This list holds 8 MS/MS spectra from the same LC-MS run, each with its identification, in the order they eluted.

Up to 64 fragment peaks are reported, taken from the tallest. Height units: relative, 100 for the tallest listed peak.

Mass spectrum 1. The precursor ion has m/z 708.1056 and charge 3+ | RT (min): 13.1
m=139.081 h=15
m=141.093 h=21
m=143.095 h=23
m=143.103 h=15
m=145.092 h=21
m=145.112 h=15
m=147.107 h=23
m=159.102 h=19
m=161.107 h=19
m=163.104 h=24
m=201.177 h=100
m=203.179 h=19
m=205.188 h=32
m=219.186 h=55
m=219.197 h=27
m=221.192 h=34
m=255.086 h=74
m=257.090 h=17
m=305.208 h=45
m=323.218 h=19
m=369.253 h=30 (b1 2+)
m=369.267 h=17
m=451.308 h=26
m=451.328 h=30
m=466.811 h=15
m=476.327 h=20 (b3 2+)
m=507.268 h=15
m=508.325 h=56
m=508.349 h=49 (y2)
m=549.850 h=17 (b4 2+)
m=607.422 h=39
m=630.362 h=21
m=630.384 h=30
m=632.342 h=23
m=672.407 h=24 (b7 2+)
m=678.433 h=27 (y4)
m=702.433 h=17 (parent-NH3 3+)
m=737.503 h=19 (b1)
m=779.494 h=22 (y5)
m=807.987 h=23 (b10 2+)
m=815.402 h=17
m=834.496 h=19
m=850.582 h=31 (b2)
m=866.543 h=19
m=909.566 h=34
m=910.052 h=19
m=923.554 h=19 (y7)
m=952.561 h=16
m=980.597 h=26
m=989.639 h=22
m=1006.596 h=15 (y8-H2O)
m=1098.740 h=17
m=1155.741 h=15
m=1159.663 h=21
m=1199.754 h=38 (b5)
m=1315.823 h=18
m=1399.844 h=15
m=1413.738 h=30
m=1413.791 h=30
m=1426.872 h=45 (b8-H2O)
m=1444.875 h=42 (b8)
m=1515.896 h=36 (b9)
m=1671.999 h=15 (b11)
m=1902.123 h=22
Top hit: [iTRAQ8plex]-K[iTRAQ8plex]ITFTGSTAVGK[iTRAQ8plex] 99%
Modifications: an iTRAQ 8-plex tag on the N-terminus, an iTRAQ 8-plex tag on K1 and an iTRAQ 8-plex tag on K12

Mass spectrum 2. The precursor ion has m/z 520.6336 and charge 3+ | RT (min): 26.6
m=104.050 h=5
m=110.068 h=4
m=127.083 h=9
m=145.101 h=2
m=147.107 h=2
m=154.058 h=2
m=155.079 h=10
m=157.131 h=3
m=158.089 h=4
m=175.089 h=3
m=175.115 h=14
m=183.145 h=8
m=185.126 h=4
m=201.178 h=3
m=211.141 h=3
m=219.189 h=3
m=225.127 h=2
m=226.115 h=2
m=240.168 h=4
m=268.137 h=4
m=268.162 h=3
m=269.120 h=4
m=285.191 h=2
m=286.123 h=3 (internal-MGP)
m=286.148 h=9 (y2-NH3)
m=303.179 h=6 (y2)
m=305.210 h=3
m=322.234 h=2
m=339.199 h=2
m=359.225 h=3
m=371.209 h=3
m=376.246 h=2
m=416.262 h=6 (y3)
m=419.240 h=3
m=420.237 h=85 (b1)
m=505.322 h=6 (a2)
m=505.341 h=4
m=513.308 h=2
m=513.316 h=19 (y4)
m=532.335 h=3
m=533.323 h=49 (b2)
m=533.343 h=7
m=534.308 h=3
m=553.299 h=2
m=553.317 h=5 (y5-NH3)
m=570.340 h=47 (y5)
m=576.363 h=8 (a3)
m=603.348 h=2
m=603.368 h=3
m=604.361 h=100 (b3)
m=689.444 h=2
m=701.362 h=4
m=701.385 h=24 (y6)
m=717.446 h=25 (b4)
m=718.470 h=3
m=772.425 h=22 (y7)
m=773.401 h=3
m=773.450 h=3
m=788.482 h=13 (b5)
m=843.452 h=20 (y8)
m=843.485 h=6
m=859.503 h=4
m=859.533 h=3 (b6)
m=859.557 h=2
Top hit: [iTRAQ8plex]-DIAIAAMGPIQR 99%
Modifications: an iTRAQ 8-plex tag on the N-terminus

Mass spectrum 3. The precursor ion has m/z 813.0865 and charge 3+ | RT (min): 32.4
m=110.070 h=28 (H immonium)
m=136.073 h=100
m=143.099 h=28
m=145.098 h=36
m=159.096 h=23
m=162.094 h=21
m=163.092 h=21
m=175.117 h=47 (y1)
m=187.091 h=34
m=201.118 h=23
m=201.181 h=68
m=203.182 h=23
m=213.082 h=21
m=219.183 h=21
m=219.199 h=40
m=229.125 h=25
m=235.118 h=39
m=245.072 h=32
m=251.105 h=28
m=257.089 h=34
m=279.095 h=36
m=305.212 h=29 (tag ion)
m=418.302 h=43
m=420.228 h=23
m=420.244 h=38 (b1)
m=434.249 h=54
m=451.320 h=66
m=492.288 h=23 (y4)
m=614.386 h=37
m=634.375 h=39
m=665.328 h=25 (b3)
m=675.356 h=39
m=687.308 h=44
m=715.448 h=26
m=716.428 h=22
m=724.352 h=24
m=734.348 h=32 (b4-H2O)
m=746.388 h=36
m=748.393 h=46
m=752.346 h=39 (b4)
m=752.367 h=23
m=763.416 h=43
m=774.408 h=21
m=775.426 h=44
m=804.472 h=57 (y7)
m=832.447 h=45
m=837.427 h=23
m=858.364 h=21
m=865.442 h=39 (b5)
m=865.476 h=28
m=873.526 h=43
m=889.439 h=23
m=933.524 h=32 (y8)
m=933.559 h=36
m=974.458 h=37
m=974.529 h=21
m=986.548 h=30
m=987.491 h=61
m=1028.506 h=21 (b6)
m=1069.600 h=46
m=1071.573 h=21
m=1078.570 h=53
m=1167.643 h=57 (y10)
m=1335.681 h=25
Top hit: [iTRAQ8plex]-DMNSLYQNPHEAQLLFGR 99%
Modifications: an iTRAQ 8-plex tag on the N-terminus

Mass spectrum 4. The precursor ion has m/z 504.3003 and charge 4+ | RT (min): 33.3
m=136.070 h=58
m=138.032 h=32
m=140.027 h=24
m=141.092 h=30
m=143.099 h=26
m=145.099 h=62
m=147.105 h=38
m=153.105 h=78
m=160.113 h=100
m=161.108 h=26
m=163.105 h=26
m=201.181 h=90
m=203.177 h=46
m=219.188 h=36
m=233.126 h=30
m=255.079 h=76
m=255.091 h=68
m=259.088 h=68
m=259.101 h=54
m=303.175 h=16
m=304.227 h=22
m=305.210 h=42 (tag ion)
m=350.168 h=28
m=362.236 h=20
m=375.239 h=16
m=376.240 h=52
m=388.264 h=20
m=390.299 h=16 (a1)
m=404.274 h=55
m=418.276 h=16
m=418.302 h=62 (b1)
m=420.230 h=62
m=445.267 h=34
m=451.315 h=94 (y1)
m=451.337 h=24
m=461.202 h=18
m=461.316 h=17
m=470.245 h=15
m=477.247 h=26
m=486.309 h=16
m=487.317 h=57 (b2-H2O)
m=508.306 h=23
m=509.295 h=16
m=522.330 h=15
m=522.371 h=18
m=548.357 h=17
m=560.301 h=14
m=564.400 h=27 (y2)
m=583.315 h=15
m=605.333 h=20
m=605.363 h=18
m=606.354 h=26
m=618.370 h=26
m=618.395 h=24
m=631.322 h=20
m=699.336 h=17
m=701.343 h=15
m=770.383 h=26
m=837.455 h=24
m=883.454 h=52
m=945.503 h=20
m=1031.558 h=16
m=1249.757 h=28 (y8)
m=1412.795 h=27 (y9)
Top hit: [iTRAQ8plex]-LSPYEALRDTLK[iTRAQ8plex] 90%
Modifications: an iTRAQ 8-plex tag on the N-terminus and an iTRAQ 8-plex tag on K12

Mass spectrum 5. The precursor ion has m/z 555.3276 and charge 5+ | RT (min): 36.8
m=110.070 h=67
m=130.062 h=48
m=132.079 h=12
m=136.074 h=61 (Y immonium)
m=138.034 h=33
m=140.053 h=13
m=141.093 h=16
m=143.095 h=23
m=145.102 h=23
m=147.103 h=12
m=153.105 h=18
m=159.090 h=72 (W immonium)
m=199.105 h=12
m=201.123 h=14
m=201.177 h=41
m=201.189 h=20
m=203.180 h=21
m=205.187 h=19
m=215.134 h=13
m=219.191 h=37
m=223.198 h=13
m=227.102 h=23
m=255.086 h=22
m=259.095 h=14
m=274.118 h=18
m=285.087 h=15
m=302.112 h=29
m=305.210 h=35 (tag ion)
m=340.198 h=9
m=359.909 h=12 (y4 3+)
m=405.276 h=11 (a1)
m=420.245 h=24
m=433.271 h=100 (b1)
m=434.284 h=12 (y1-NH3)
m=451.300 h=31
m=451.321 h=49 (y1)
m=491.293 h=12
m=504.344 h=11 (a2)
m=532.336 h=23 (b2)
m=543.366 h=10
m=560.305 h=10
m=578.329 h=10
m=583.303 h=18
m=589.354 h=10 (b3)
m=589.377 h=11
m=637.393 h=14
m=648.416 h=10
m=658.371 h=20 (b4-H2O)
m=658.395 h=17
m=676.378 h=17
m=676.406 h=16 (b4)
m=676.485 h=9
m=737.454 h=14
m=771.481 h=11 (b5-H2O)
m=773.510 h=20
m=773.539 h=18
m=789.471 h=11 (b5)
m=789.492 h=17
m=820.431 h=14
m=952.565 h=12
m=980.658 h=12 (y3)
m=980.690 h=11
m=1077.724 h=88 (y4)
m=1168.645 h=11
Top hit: [iTRAQ8plex]-QVGSLYTDWDLLPPK[iTRAQ8plex]K[iTRAQ8plex] 99%
Modifications: an iTRAQ 8-plex tag on the N-terminus, an iTRAQ 8-plex tag on K15 and an iTRAQ 8-plex tag on K16

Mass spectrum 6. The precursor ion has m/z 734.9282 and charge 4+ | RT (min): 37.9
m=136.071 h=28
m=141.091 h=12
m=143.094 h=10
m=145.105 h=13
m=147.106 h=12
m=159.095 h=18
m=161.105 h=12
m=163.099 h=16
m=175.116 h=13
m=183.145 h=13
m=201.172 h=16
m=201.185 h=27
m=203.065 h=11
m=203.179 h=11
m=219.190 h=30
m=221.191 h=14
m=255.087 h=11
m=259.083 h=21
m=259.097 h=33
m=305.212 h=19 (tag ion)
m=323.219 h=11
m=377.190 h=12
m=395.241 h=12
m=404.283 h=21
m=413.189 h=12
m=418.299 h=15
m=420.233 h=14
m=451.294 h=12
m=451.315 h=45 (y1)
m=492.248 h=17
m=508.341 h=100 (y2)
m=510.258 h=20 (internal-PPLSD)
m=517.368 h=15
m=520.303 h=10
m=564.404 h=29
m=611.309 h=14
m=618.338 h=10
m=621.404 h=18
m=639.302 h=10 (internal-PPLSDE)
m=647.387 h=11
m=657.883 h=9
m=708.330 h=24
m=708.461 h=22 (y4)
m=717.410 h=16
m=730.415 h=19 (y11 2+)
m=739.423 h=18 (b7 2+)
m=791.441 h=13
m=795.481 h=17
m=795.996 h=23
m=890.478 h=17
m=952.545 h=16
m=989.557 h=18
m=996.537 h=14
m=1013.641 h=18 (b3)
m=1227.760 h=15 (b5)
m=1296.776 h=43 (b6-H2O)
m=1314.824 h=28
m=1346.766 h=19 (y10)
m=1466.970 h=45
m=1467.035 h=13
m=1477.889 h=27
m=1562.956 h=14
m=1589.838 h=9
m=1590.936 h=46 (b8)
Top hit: [iTRAQ8plex]-K[iTRAQ8plex]FETLSYLPPLSDESIGK[iTRAQ8plex] 90%
Modifications: an iTRAQ 8-plex tag on the N-terminus, an iTRAQ 8-plex tag on K1 and an iTRAQ 8-plex tag on K18

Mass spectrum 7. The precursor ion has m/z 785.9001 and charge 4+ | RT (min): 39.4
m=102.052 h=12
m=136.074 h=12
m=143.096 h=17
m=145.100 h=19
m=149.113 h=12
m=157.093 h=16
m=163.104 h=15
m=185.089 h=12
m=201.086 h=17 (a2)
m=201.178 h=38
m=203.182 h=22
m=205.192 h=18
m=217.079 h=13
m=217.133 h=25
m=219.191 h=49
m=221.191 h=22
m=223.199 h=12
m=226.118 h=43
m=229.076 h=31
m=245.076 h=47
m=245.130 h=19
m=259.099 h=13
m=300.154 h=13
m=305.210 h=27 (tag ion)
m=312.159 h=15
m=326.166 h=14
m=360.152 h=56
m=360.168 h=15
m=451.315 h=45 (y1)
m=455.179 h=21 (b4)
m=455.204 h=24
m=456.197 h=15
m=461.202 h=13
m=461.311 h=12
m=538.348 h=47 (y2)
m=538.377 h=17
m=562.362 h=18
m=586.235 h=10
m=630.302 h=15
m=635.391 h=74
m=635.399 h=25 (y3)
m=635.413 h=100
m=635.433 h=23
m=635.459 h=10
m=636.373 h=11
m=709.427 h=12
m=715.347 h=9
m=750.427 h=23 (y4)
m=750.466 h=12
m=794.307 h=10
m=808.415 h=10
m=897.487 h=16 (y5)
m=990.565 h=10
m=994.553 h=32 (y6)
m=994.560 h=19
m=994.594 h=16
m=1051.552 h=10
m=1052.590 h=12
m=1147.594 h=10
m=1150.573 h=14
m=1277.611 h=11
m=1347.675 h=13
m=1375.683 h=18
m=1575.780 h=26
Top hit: [Acetyl]-ADEPQNDMK[iTRAQ8plex]EEVAEITPFDPSK[iTRAQ8plex] 90%
Modifications: acetylation on the N-terminus, an iTRAQ 8-plex tag on K9 and an iTRAQ 8-plex tag on K22

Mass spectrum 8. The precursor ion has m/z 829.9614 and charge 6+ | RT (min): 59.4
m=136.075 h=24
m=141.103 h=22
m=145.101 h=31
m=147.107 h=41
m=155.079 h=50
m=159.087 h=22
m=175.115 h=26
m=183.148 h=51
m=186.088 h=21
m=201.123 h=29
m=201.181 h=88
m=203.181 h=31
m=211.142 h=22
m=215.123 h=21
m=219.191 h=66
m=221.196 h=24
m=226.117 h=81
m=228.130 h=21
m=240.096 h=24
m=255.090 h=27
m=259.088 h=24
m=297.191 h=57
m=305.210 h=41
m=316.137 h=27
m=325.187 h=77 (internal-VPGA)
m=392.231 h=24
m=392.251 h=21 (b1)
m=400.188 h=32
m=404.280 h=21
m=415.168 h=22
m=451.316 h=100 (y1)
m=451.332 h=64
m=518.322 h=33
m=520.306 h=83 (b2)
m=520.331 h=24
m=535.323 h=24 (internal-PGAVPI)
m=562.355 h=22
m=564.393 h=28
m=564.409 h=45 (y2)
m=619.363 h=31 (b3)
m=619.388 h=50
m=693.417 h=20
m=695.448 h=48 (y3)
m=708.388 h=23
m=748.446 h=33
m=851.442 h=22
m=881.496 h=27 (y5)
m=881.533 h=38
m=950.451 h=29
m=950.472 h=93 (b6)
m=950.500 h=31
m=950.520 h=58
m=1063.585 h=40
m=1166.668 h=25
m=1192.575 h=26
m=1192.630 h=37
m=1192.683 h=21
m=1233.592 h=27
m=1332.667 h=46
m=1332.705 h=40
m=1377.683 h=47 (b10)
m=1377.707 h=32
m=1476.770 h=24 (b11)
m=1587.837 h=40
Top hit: [iTRAQ8plex]-SQVESDLEQGVPGAVPIPSDDAGK[iTRAQ8plex]EEVIAALVANVDAMIK[iTRAQ8plex] 90%
Modifications: an iTRAQ 8-plex tag on the N-terminus, an iTRAQ 8-plex tag on K24 and an iTRAQ 8-plex tag on K40

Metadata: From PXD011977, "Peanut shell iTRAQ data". Source species: Arachis hypogaea. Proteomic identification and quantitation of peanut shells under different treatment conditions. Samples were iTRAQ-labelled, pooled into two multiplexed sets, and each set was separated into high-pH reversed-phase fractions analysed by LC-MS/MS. The sample: run type: fraction series; material: shell; extract: high-pH reversed-phase peptide fraction; itraq channels: mixed treatment conditions. The proteins underwent trypsin digestion. Acquisition was done on TripleTOF 5600.